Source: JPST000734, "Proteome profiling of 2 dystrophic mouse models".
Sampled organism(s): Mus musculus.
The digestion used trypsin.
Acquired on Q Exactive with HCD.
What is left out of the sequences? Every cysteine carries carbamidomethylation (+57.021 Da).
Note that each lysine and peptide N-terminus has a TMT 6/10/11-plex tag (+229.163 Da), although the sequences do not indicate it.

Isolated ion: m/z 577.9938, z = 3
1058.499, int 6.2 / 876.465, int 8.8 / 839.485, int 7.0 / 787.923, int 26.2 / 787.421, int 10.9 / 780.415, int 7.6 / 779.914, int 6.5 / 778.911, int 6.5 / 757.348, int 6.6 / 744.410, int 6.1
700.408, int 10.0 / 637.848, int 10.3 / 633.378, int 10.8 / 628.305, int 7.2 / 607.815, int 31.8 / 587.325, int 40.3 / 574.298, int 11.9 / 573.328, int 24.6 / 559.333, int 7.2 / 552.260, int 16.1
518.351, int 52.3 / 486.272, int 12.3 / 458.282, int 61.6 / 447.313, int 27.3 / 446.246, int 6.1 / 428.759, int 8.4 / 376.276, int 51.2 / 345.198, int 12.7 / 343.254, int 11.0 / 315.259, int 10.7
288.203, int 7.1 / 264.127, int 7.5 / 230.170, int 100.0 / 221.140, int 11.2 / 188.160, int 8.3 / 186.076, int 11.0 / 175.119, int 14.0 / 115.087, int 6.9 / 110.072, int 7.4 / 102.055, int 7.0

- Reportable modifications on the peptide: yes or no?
  The answer is no.

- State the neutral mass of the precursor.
  The neutral mass is 1730.960 Da, from (m/z − 1.00728) × 3.

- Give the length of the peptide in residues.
  A total of 11 residues.

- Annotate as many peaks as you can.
  * 376.276 = y1
* 447.313 = y2
* 518.351 = y3
* 633.378 = y4
* 876.465 = y6
* 573.328 = y8(2+)
* 637.848 = y9(2+)
* 343.254 = b1
* 458.282 = b2
* 587.325 = b3
* 700.408 = b4
* 428.759 = b5(2+)
* 486.272 = b6(2+)
* 607.815 = b8(2+)
* 744.410 = y5-NH3
* 839.485 = b5-NH3
* 315.259 = a1
* 559.333 = a3
* 102.055 = imm. E
* 230.170 = intact tag

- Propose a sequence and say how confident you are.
  LDELRDQDAAK (confidence 99%)

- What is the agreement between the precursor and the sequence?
  Calculated m/z 577.9929 implies an error of +1.6 ppm.

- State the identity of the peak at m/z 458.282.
  The peak at m/z 458.282 is the ion b2, which here means the first 2 residues (LD), charge 1+.